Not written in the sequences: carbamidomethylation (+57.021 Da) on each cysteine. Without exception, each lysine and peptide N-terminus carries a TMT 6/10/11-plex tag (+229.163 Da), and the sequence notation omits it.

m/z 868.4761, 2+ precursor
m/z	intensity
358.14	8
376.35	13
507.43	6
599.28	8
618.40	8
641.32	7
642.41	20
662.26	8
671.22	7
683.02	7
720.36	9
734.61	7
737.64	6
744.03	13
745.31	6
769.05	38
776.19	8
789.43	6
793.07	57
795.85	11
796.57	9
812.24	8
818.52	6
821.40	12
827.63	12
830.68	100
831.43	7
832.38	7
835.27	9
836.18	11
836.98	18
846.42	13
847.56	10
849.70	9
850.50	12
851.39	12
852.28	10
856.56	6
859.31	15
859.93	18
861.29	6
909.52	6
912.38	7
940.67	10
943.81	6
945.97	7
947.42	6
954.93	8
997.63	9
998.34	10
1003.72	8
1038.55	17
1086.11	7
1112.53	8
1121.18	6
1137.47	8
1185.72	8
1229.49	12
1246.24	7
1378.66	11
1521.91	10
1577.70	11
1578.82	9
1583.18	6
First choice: QLQVELCEMK (high, 99%)
Formula: C69[13C]8H132N16[15N]2O22S2 | Precursor mass error: -2.2 ppm | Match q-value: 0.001 | Source protein: Golgin subfamily B member 1 (GOLGB1, Q14789) | Location: 1456-1465 | Protein's organism: Homo sapiens | Measured neutral mass: 1734.938 Da | Order taken from the database: L2-Q3, C7-E8
Peak assignments: y6 at 1038.55, p-H2O++ at 859.31, y1 at 376.35, b5 at 827.63, b8 at 1229.49, y9 at 1378.66, b6 at 940.67, y4 at 796.57, b3 at 599.28, y7 at 1137.47, b1 at 358.14, y3-H2O at 618.40, y2 at 507.43, y5 at 909.52

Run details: Species sampled: Homo sapiens. Experimental condition: fraction: 5. The proteins were cleaved with trypsin. MS2 spectra: CID, acquired on Orbitrap Fusion Lumos. MS2 resolution: low (0.5 m/z tolerance).